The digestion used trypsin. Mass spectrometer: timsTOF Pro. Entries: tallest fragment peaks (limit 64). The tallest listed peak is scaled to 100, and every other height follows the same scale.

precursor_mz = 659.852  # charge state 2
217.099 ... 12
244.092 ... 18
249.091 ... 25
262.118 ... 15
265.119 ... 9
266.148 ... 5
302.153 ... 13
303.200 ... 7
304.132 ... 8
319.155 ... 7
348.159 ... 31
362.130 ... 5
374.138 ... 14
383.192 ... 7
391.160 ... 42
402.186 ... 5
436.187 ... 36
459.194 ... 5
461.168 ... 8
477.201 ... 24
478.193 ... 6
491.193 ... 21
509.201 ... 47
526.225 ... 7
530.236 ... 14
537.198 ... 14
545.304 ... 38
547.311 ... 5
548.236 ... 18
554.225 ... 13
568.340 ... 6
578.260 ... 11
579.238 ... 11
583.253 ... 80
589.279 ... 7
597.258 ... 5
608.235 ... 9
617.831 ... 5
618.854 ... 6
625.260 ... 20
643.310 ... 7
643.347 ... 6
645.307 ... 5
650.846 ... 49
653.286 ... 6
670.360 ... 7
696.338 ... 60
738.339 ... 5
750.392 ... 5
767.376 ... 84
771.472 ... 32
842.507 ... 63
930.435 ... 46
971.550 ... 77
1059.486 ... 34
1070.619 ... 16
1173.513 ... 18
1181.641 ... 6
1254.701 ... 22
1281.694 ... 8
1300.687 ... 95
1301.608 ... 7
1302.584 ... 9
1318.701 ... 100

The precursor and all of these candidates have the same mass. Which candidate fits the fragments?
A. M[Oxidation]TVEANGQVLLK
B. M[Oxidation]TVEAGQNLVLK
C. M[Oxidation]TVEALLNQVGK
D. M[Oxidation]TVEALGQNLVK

Answer: C
The counts of b and y ions that match are 8 for A, 8 for B, 10 for C and 8 for D.

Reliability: 99%
Ions assigned: [(249.09, "b2"), (303.20, "y3"), (348.16, "b3"), (459.19, "b4-H2O"), (477.20, "b4"), (545.30, "y5"), (548.24, "b5"), (643.31, "b6-H2O"), (650.85, "parent-H2O 2+"), (771.47, "y7"), (842.51, "y8"), (971.55, "y9"), (1070.62, "y10"), (1318.70, "parent")]
Apparently also in the isolation window: FNEYAIFC[Carbamidomethyl]EK, charge 2, m/z 660.80; its peaks: b2 262.12, b3 391.16, y3 436.19, b4 554.23, y4 583.25, b5 625.26, y5 696.34, y6 767.38, y7 930.44, y8 1059.49